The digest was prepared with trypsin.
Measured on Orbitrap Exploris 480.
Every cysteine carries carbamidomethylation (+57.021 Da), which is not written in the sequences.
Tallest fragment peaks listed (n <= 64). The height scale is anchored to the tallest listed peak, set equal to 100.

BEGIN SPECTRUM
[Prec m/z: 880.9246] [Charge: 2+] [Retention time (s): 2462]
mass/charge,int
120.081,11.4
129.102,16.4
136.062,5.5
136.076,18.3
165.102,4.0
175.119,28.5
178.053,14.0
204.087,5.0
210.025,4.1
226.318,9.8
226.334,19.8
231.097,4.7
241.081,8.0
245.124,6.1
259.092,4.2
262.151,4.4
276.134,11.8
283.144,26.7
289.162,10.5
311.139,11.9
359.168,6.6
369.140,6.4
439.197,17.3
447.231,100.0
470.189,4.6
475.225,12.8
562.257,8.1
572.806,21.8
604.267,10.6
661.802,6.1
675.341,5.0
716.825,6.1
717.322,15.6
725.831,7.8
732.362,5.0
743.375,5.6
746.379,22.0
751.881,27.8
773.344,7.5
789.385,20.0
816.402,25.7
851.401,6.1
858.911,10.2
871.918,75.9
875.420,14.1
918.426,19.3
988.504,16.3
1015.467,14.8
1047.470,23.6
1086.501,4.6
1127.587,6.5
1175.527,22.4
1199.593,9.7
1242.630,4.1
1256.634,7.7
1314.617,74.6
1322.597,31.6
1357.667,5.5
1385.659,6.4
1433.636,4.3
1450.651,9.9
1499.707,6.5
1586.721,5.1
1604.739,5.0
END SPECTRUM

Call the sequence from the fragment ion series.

The precursor ion (m/z 880.9246, charge 2+) has a neutral mass of 1759.835 Da.

The y ladder begins at 19.018 (water plus a proton) and is read from the C-terminus:
y1 175.119: +156.101 = R
y2 262.151: +87.032 = S
y4 447.231: +185.080 = a mass that would fit A + N, or G + Q
y5 562.257: +115.026 = D
y6 675.341: +113.084 = L/I
y7 746.379: +71.038 = A
y8 875.420: +129.041 = E
y9 988.504: +113.084 = L/I
From the final y ion to the full peptide (MH+): 772.34 = unidentified residues

b ions read from the N-terminal end; the starting point is a proton (1.007):
b2 259.092: +258.085 = a gap consistent with E + E
b(n) 773.344: +514.252 = unidentified residues
b(n) 1015.467: +242.123 = a mass that would fit E + L/I, or K + N
b(n) 1086.501: +71.034 = A
b(n) 1199.593: +113.092 = L/I
b(n) 1314.617: +115.024 = D
b(n) 1385.659: +71.042 = A
b(n) 1499.707: +114.048 = N
b(n) 1586.721: +87.014 = S
The last b ion falls 156.11 short of MH+ minus water, which corresponds to R

These singly charged ions give only part of the sequence: <258.085><514.252>LEALDANSR. Read L as L or I.

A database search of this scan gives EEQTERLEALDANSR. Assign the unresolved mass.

EE accounts for the 258.085 gap (calc. 258.085).
QTER accounts for the 514.252 gap (calc. 514.250).
Peptide mass: 1759.834 Da (calculated).

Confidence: 99%
Identified fragments:
175.119	y1+
262.151	y2+
447.231	y4+
562.257	y5+
675.341	y6+
746.379	y7+
875.420	y8+
988.504	y9+
572.806	y10++
751.881	y13++
816.402	y14++
259.092	b2+
773.344	b6+
1015.467	b8+
1086.501	b9+
1199.593	b10+
1314.617	b11+
1385.659	b12+
1499.707	b13+
1586.721	b14+
245.124	y2-NH3+
359.168	y3-NH3+
1127.587	y10-NH3+
1357.667	y12-NH3+
241.081	b2-H2O+
369.140	b3-H2O+
470.189	b4-H2O+
231.097	a2+
871.918	p-H2O++
Apparently also in the isolation window: YFQFQEEGKEGENR [z=2] - y2+ 289.162, b2+ 311.139, b3+ 439.197, y4+ 475.225, y5+ 604.267, y6+ 732.362, y7+ 789.385, y8+ 918.426, y9+ 1047.470, y10+ 1175.527, y11+ 1322.597, y12+ 1450.651